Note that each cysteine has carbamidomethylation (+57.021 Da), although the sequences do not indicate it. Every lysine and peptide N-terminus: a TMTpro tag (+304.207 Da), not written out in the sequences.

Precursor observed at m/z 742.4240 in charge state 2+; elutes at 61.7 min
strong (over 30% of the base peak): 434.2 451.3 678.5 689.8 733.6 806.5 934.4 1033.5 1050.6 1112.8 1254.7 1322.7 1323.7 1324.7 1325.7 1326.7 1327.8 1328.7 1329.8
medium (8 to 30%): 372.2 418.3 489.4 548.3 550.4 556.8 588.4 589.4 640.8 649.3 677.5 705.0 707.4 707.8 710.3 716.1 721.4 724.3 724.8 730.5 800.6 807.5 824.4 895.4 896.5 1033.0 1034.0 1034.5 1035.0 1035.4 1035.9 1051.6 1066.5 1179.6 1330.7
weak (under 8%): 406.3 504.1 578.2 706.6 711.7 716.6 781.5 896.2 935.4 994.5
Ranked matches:
#1 EGWEQVK (very high, 99%)
Modifications: only the fixed ones
Formula: C55[13C]14H108N12[15N]4O19
Calculated monoisotopic mass: 1482.8328 Da
Backbone bonds with an ion: 5 of 6
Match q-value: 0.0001
Measured neutral mass: 1482.833 Da
Assigned peaks: a1 at 406.3, b1 at 434.2, y1 at 451.3, y2 at 550.4, a3 at 649.3, y3 at 678.5, p-H2O^2+ at 733.6, b4 at 806.5, y4 at 807.5, b5 at 934.4, b5 M+1 at 935.4, b6 at 1033.5, y6 at 1050.6, y6 M+1 at 1051.6

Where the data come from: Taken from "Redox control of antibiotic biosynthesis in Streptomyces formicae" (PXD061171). Sample origin: Streptomyces formicae. The protease here was trypsin. MS2 spectra: CID, acquired on Orbitrap Eclipse. Low-resolution MS/MS; allow 0.5 m/z on fragment masses.